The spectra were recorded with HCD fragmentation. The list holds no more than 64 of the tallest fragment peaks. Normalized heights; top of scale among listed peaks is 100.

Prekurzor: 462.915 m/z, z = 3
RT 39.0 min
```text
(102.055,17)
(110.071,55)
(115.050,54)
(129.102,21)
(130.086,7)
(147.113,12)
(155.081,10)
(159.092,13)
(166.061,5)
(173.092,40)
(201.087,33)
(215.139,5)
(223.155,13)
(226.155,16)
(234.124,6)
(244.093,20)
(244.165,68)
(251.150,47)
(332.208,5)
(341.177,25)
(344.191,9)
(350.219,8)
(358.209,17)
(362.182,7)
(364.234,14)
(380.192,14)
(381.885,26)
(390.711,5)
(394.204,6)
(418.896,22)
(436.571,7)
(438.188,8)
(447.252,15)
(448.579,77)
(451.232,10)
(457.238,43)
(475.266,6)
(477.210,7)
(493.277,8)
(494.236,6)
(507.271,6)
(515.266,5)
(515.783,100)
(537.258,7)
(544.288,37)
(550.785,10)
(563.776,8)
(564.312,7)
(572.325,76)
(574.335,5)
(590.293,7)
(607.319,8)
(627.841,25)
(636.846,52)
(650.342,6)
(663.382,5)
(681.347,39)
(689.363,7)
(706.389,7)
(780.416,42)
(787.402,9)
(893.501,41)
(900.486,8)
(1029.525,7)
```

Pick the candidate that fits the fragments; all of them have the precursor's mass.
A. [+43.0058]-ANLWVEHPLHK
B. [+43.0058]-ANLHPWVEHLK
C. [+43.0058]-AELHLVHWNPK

It's C: [+43.0058]-AELHLVHWNPK. Number of matched b and y ions: 3 for A, 3 for B and 20 for C.

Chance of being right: 0.99
Explained peaks:
147.113,y1
244.165,y2
358.209,y3
544.288,y4
681.347,y5
341.177,y5^2
780.416,y6
390.711,y6^2
893.501,y7
447.252,y7^2
515.783,y8^2
344.191,y8^3
572.325,y9^2
381.885,y9^3
636.846,y10^2
115.050,b1
244.093,b2
494.236,b4
607.319,b5
706.389,b6
1029.525,b8
515.266,b8^2
129.102,y1-H2O
130.086,y1-NH3
226.155,y2-H2O
507.271,y8-NH3^2
627.841,y10-H2O^2
563.776,b9-NH3^2
457.238,parent-NH3^3
223.155,internal-LH-CO
251.150,internal-LH
350.219,internal-HLV
362.182,internal-ELH-H2O
364.234,internal-LHL
380.192,internal-ELH
438.188,internal-HWN
493.277,internal-ELHL
537.258,internal-VHWN
102.055,Imm-E
110.071,Imm-H
159.092,Imm-W